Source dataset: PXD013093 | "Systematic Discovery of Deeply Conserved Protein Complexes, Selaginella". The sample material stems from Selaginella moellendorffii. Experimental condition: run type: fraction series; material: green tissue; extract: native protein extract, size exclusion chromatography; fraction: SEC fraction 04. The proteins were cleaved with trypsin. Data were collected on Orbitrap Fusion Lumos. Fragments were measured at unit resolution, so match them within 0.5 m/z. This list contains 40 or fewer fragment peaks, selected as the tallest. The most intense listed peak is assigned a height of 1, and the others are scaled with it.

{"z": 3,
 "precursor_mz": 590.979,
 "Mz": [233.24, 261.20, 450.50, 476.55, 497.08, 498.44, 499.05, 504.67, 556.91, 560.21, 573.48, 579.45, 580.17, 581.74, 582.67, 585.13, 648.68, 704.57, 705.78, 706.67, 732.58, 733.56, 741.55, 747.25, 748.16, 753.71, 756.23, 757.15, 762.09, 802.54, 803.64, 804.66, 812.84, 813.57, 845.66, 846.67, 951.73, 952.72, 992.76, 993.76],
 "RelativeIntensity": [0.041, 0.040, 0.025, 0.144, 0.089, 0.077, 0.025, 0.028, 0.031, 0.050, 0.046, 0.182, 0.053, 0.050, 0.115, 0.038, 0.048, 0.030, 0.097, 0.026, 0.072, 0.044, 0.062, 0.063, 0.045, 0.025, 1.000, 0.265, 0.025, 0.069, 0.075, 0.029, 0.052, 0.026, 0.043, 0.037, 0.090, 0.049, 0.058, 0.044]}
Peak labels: 498.44 is y4, 741.55 is y6 +NE, 951.73 is y8 +PI, 582.67 is y10++ +NV, 648.68 is y11++ +M, 705.78 is y12++ +N, 756.23 is y13++ +T, 261.20 is b2 +FL, 802.54 is b7-H2O, 233.24 is a2, 579.45 is a5, 476.55 is y8++ or b4, 952.72 is y8 iso1
Proposed sequence: FLTNMNVPINELHTK - high
Elemental formula: C79H127N21O23S | Theoretical neutral mass: 1769.9134 Da | Matched intensity: 59% | Measured neutral mass: 1769.915 Da